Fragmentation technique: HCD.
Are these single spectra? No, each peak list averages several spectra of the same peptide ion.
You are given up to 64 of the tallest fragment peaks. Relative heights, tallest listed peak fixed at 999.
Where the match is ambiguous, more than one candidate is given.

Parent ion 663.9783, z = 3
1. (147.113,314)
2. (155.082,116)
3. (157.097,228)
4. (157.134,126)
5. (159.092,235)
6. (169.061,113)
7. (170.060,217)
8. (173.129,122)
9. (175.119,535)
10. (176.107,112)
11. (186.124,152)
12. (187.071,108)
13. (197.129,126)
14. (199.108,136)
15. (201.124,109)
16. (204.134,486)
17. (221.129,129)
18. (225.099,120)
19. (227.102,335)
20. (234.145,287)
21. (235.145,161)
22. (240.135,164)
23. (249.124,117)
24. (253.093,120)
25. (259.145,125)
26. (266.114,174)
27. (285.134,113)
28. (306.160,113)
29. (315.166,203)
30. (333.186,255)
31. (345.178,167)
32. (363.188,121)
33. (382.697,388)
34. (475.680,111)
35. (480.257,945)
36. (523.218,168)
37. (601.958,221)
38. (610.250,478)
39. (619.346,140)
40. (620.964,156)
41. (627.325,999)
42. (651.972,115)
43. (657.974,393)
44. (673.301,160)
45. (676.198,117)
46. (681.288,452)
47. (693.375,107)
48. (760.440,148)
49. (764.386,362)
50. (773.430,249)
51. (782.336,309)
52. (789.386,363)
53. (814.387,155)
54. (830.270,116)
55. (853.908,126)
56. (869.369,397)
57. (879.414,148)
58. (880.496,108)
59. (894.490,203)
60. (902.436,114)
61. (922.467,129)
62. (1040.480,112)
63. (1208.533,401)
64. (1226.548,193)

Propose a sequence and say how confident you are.
#1 EGPEGWREGLDHFFSAR (almost certain, 99%)

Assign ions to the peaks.
155.082 → GP internal
159.092 → imm. W
169.061 → b2-H2O
175.119 → y1
187.071 → b2
199.108 → PE-CO internal
225.099 → DH-CO internal
227.102 → PE internal
253.093 → DH internal
266.114 → b3-H2O
285.134 → HF internal
333.186 → y3
382.697 → y6 2+
480.257 → y4
601.958 → y15 3+
620.964 → y16 3+
627.325 → y5
657.974 → prec-H2O 3+
673.301 → b12-H2O 2+
764.386 → y6
789.386 → y13 2+
853.908 → y14 2+
879.414 → y7
902.436 → y15 2+
1208.533 → b11-H2O
1226.548 → b11